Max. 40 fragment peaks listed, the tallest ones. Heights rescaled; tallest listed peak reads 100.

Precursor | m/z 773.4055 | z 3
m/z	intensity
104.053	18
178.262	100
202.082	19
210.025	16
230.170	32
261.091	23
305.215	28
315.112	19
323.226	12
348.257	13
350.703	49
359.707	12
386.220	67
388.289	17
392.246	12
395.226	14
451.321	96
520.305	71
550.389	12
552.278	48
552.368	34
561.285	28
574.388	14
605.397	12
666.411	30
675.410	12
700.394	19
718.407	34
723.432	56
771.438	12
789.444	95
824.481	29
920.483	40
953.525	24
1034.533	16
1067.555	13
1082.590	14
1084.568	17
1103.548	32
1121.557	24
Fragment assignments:
  104.053 imm(M)
  202.082 internal NS
  261.091 internal ME
  305.215 cleaved tag
  392.246 b1+
  451.321 y1+
  520.305 b2+
  552.368 y2+
  666.411 y3+
  700.394 b4-H2O+
  718.407 b4+
  723.432 y4+
  771.438 b5-H2O+
  789.444 b5+
  824.481 y5+
  920.483 b6+
  953.525 y6+
  1034.533 b7+
  1084.568 y7+
  1103.548 b8-H2O+
  1121.557 b8+
Top hit: [+304.2071]-SQPTAMNSIMETGNTK[+304.2071] (prob. 0.99)
PTMs: a TMTpro tag on the N-terminus and a TMTpro tag on K16; Elemental formula: C84[13C]14H166N22[15N]4O33S2; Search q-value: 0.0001; Protein match: Pleiotropic regulator 1 (Plrg1, Q922V4); Precursor neutral mass: 2317.195 Da; Order taken from the database: P3-T4

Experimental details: The sample under study is from Mus musculus. Sample details: material: heart. The protease used was trypsin. MS instrument: Orbitrap Fusion Lumos | fragmentation: HCD.